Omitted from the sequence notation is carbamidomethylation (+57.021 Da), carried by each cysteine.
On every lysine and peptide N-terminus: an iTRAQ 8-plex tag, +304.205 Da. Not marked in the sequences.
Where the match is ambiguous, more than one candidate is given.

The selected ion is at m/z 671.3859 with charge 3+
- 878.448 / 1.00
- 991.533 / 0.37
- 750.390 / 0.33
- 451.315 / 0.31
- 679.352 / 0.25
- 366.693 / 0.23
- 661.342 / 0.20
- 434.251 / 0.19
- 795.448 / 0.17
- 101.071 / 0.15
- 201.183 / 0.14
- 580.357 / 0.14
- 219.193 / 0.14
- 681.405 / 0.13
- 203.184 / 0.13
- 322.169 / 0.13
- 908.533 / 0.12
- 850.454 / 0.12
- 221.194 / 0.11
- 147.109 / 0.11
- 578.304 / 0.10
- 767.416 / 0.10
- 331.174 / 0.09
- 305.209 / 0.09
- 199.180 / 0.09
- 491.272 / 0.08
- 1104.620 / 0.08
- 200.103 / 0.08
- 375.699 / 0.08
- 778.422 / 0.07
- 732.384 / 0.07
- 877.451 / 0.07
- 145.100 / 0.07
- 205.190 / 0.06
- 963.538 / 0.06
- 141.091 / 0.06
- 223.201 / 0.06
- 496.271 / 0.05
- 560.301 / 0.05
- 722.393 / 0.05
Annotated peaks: immonium Q = 101.07; AQ internal = 200.10; whole tag = 305.21; b1 = 434.25; y1 = 451.32; b2 = 491.27; b3-H2O = 560.30; b3 = 578.30; y2 = 580.36; b4-H2O = 661.34; b4 = 679.35; y3 = 681.41; a5 = 722.39; b5-H2O = 732.38; b5 = 750.39; y4-NH3 = 778.42; y4 = 795.45; a6 = 850.45; b6 = 878.45; y5 = 908.53; a7 = 963.54; b7 = 991.53; b8 = 1104.62
Match: EGSTAQLIINTEK - 99%
Modifications: only the fixed ones
Elemental formula: C73[13C]14H150N22[15N]2O29
Calculated mass: 2011.1411 Da
Share of listed intensity explained: 71%
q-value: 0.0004
Protein's organism: Capra hircus

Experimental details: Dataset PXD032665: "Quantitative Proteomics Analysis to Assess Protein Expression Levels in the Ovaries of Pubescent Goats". The sample is from Capra hircus. Recorded for this sample: strain: Anhui white goat; material: ovary; itraq mix: prepubertal and pubertal ovaries. The sample was digested using trypsin. The measurements were made on Q Exactive HF.